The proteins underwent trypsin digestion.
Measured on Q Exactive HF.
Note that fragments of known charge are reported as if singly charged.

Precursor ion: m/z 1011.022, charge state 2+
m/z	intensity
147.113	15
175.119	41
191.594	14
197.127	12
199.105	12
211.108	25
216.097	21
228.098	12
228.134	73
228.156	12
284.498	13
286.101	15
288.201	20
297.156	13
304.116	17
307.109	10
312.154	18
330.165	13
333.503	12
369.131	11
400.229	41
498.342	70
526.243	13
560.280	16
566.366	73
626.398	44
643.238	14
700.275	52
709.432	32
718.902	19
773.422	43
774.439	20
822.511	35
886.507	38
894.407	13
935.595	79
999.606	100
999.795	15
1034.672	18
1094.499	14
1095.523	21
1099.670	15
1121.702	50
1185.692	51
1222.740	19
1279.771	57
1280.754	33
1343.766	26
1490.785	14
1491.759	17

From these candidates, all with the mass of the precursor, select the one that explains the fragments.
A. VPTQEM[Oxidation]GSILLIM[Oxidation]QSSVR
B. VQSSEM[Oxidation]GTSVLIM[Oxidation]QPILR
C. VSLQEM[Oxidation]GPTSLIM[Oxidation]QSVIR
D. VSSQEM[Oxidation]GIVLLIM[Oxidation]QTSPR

VQSSEM[Oxidation]GTSVLIM[Oxidation]QPILR, option B. The counts of b and y ions that match are 2 for A, 11 for B, 2 for C and 3 for D.

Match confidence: 99%
Assignments: 175.119: y1 | 211.108: b2-NH3 | 228.134: b2 | 288.201: y2 | 297.156: b3-H2O | 498.342: y4 | 626.398: y5 | 709.432: y6-CH4SO | 773.422: y6 | 822.511: y7-CH4SO | 886.507: y7 | 935.595: y8-CH4SO | 999.606: y8 | 1034.672: y9-CH4SO | 1121.702: y10-CH4SO | 1185.692: y10 | 1222.740: y11-CH4SO | 1279.771: y12-CH4SO | 1343.766: y12 | 1490.785: y13